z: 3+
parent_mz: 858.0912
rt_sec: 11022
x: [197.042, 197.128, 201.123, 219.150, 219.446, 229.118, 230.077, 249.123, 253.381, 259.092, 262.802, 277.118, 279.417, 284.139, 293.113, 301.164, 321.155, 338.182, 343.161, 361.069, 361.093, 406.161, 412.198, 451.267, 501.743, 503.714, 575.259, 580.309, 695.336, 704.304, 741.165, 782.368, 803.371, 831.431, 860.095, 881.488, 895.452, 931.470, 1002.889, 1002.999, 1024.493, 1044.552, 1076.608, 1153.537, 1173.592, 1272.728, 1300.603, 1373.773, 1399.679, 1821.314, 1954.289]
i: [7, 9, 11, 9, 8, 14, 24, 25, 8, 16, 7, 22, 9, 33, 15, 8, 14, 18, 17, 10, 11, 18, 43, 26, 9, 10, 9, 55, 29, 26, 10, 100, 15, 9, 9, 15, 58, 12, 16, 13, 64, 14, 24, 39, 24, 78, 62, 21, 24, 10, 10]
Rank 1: IDLKPWQYEVFEEISDELYR - 0.99
PTMs: none | Calculated mass: 2571.2533 Da | Precursor error: -0.6 ppm | Cleavages seen: 13 of 19 | Taxon: Chlorobaculum tepidum | Observed mass: 2571.252 Da
Peak annotations: 201.123 -> a2 | 229.118 -> b2 | 249.123 -> int FE-28 | 259.092 -> int EE | 277.118 -> int FE | 284.139 -> int PW | 293.113 -> int YE | 321.155 -> y2-17 | 338.182 -> y2 | 406.161 -> int FEE | 412.198 -> int PWQ | 451.267 -> y3 | 575.259 -> int PWQY | 580.309 -> y4 | 695.336 -> y5 | 704.304 -> int PWQYE | 782.368 -> y6 | 803.371 -> int PWQYEV | 881.488 -> b7 | 895.452 -> y7 | 1024.493 -> y8 | 1044.552 -> b8 | 1153.537 -> y9 | 1173.592 -> b9 | 1300.603 -> y10 | 1399.679 -> y11
Further peaks fit a co-eluting peptide: NDITPVGELLLFAASR/2 at m/z 858.47, with 230.077 -> b2 | 343.161 -> b3 | 1076.608 -> y10 | 1272.728 -> y12 | 1373.773 -> y13

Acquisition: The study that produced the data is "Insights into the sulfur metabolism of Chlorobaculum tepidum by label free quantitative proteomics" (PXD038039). This one is from Chlorobaculum tepidum TLS. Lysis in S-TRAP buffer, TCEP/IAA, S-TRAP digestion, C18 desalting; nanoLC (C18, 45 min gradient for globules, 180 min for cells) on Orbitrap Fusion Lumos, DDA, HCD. Digestion was done with trypsin. Fragmentation technique: HCD.